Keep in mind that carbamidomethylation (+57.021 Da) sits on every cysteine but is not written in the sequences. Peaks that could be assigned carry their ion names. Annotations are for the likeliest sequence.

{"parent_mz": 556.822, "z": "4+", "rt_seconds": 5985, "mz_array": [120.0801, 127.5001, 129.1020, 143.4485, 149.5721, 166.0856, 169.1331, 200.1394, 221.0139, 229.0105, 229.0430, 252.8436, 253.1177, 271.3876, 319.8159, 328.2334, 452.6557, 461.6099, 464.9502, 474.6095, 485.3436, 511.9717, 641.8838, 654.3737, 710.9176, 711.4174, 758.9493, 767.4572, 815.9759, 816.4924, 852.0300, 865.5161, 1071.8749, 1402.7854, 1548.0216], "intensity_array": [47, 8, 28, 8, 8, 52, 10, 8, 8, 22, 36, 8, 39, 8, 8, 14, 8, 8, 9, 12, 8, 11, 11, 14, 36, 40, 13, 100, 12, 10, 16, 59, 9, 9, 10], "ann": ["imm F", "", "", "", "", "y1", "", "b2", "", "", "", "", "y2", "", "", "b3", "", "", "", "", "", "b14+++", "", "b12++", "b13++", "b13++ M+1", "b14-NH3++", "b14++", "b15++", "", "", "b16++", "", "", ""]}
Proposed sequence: KAKPALEDLRQGLLPVLESF (highly likely)
Mods: none | Monoisotopic mass: 2223.2627 Da | Protein: Apolipoprotein A-I (APOA1, P02647) | Species: Homo sapiens | Neutral mass: 2223.259 Da

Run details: The sample derives from Homo sapiens. Sample details: material: frontal cortex; clinical group: Alzheimer's disease. Digestion was done with Lys-N. Fragmentation: HCD; instrument: Orbitrap Eclipse.